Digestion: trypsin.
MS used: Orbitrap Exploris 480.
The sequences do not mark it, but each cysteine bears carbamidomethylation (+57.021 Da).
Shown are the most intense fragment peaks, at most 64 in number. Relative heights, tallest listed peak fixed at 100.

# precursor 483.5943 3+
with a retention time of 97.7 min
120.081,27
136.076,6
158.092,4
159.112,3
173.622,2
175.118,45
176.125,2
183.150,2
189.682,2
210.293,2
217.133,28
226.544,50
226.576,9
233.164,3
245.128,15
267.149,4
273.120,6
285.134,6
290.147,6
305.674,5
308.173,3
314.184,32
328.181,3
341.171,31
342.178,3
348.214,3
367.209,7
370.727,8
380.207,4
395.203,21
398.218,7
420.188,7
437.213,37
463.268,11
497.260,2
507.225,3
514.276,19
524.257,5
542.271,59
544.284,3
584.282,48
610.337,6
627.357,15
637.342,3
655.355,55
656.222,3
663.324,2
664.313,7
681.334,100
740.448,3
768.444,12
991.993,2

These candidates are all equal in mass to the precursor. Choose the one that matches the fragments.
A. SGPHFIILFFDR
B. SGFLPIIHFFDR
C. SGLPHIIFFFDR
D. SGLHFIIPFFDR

The answer is D.

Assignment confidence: high
Labelled peaks: y(1) +R (175.118); y(2) +D (290.147); y(3) +F (437.213); y(4) +F (584.282); y(5) +P (681.334); y(5) 2+ (341.171); b(4) (395.203); b(5) +F (542.271); b(6) +I (655.355); b(6) 2+ (328.181); b(7) +I (768.444); y(1)-NH3 (158.092); y(2)-NH3 (273.120); y(3)-NH3 (420.188); y(5)-H2O (663.324); y(5)-NH3 (664.313); b(5)-H2O (524.257); b(6)-H2O (637.342); a(4) (367.209); a(5) (514.276); a(6) (627.357); a(7) (740.448); int PF-CO (217.133); int PF (245.128); int HF (285.134); int GLH (308.173); int LHF (398.218); int PFFD (507.225); F immonium (120.081)